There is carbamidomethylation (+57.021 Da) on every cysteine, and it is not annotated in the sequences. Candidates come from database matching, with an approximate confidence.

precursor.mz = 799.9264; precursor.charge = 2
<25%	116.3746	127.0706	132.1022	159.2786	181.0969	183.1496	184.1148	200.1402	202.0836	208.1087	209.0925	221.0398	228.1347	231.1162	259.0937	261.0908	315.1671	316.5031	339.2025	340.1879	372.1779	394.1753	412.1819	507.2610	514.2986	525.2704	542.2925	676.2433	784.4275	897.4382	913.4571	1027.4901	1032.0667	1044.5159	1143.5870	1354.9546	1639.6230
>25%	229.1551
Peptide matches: {"GGISNILEEMVVQPL": 0.99}
Modified residues: none
Chemical formula: C70H119N17O23S
Mass error: -0.2 ppm
Matched intensity: 81%
Bond coverage: 9 of 14
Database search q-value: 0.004
Protein: T-complex protein 1 subunit delta (Cct4, P80315)
Protein's organism: Mus musculus
Measured neutral mass: 1597.838 Da
Specificity: one end was not made by the enzyme
Order not shown by the fragments: G1-I3, N5-I6, L7-E8, V12-Q13
Explained peaks: y2 at 229.1551; y3-H2O at 339.2025; y1 at 132.1022; b6 at 542.2925; b3 at 228.1347; y3-NH3 at 340.1879; b4 at 315.1671; b6-NH3 at 525.2704; b9 at 913.4571; b5-NH3 at 412.1819; b11 at 1143.5870; a6 at 514.2986; internal-EE at 259.0937; b10 at 1044.5159; internal-LEE at 372.1779; a3 at 200.1402; b10-NH3 at 1027.4901; b8 at 784.4275; internal-SN at 202.0836; internal-MV at 231.1162; internal-EM at 261.0908

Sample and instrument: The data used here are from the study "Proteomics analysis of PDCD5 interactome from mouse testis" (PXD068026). This sample is of Mus musculus origin. Sample details: material: testis; genotype: wild type; extract: PDCD5 immunoprecipitate. The proteins were cleaved with trypsin. The peptides were measured on Q Exactive Plus. The peak lists were processed by MaxQuant, which moves fragments of known charge to their 1+ m/z.